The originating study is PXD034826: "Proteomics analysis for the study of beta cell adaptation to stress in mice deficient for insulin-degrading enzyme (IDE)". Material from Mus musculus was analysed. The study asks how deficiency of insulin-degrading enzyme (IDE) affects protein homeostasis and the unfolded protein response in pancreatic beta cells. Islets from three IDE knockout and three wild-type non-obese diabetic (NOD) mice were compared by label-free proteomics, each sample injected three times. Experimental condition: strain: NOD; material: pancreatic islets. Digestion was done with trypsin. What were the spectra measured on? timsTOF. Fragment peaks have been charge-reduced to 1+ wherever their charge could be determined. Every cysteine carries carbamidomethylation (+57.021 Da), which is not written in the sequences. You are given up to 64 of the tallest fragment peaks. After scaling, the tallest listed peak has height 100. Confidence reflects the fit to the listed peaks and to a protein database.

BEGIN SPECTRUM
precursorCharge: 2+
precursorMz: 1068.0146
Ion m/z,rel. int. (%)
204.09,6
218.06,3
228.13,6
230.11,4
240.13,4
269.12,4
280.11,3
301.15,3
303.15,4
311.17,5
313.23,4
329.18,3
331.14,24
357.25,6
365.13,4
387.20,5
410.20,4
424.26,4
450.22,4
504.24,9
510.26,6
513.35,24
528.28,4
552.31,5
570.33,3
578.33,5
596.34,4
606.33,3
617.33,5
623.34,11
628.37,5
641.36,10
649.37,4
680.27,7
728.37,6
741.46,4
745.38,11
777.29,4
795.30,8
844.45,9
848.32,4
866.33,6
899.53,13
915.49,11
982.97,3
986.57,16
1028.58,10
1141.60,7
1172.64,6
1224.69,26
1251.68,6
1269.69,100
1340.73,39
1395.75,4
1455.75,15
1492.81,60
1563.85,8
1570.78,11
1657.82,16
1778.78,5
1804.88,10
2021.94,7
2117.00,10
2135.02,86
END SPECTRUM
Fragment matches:
| m/z | ion |
|---|---|
| 357.25 | y3 |
| 513.35 | y4 |
| 628.37 | y5 |
| 741.46 | y6 |
| 899.53 | y8 |
| 986.57 | y9 |
| 1172.64 | y10 |
| 1269.69 | y11 |
| 1340.73 | y12 |
| 1455.75 | y13 |
| 1570.78 | y14 |
| 1657.82 | y15 |
| 1804.88 | y16 |
| 982.97 | y17^2+ |
| 2021.94 | y18 |
| 331.14 | b3 |
| 680.27 | b6 |
| 795.30 | b7 |
| 866.33 | b8 |
| 1778.78 | b16 |
| 1251.68 | y11-H2O |
| 777.29 | b7-H2O |
| 848.32 | b8-H2O |
| 303.15 | a3 |
| 2135.02 | parent |
| 218.06 | int(GC) |
| 365.13 | int(GCF) |
Potential peptides:
1. LGCFSDDAPWSGTLDRPLK (confidence 0.99)
Explained intensity: 60%
Cleavages seen: 15 of 18
Observed mass: 2134.015 Da